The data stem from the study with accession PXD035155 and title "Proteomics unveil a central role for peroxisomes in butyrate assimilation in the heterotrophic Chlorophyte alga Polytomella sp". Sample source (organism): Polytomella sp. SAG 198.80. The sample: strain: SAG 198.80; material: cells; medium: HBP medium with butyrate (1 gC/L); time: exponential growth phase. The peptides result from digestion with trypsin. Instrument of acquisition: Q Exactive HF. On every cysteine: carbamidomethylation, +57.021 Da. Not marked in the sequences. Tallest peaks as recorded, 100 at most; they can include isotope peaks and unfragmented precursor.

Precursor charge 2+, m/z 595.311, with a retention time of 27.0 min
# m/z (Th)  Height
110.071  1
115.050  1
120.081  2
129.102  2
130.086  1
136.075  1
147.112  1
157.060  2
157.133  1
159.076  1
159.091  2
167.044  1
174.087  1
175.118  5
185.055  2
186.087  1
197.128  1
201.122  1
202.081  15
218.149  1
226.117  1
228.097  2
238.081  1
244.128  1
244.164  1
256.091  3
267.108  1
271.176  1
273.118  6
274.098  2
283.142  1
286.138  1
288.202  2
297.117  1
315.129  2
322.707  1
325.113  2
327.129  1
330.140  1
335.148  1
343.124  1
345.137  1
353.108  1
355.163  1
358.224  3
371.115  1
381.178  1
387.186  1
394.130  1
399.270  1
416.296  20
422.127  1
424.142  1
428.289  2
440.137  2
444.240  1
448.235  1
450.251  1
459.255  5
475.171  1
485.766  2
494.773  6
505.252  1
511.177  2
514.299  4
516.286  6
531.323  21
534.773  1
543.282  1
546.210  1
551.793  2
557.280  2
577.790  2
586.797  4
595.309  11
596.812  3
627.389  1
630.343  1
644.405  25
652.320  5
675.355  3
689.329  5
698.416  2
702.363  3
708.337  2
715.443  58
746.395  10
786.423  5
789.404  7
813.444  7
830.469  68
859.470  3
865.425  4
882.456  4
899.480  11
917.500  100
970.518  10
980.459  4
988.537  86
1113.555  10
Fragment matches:
- y8, 917.500
- y9, 988.537
- y7, 830.469
- y6, 715.443
- y5, 644.405
- y4, 531.323
- y3, 416.296
- b2, 202.081
- parent++, 595.309
- y7-NH3, 813.444
- y9++, 494.773
- b3, 273.118
- y8++, 459.255
- y1, 175.118
- parent-NH3++, 586.797
- y4-NH3, 514.299
- y6++, 358.224
- b3-NH3, 256.091
- y2, 288.202
- y6-NH3, 698.416
- b2-NH3, 185.055
- y10++, 551.793
- y9-H2O++, 485.766
- b4-NH3, 343.124
- a2, 174.087
- internal ASDA, 345.137
- internal DK, 244.128
- b6, 546.210
- y3-NH3, 399.270
- y10-NH3++, 543.282
- y8-H2O++, 450.251
- internal NA, 186.087
- internal AS, 159.076
- b5, 475.171
- internal SDAI, 387.186
- y5++, 322.707
- y2-NH3, 271.176
Match: SNASDAIDKIR, moderate, 80% / SNASDALDKIR, very weak, 20%
I/L variants: identical fragment masses.
Neutral mass: 1188.607 Da